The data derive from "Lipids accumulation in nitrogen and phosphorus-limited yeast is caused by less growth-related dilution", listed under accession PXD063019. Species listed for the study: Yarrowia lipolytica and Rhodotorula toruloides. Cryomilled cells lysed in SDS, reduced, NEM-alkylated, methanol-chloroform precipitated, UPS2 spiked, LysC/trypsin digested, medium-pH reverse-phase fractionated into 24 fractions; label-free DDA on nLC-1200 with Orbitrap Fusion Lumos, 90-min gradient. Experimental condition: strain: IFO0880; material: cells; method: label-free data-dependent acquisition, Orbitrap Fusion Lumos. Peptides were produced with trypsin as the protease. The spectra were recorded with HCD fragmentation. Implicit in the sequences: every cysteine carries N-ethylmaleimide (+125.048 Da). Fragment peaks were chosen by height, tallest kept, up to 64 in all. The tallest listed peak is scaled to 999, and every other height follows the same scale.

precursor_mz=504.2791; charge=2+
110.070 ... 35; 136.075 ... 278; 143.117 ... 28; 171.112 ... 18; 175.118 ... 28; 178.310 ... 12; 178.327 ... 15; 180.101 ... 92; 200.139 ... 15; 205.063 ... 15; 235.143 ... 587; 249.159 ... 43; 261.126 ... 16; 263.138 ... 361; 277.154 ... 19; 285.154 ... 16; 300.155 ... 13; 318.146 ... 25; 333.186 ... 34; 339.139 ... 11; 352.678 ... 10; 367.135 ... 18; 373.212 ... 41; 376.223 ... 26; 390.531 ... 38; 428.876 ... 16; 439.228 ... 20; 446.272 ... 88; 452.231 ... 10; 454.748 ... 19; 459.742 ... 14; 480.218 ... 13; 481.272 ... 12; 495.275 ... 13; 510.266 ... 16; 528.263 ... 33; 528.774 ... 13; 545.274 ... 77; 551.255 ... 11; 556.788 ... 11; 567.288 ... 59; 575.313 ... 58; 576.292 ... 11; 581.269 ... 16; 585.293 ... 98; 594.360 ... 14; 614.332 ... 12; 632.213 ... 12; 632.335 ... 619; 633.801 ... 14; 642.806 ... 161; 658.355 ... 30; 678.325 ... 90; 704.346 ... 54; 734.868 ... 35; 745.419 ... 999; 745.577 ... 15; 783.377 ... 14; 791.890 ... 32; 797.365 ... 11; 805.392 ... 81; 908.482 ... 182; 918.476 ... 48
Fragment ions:
175.118 → y1 +R
333.186 → y3 +SA
446.272 → y4 +L
575.313 → y5 +E
632.335 → y6 +G
745.419 → y7 +L
373.212 → y7 2+
908.482 → y8 +Y
454.748 → y8 2+
263.138 → b2 +VY
376.223 → b3 +L
235.143 → a2
495.275 → precursor-H2O 2+
143.117 → internal LG-CO
171.112 → internal LG
249.159 → internal YL-CO
277.154 → internal YL
300.155 → internal LGE
136.075 → imm(Y)
Peptide candidates:
1. VYLGELSAR (prob. 99%)
Mods: none | Formula: C45H74N12O14 | Theoretical neutral mass: 1006.5447 Da | Precursor neutral mass: 1006.544 Da
Apparently also in the isolation window: IM[Oxidation]GLNLADGGHLTHGAYTR [z=4] - b2 261.126, b3 318.146, y3 439.228, y4 510.266, b5 545.274, y5 567.288, b6 658.355, y6 704.346, y7 805.392, y8 918.476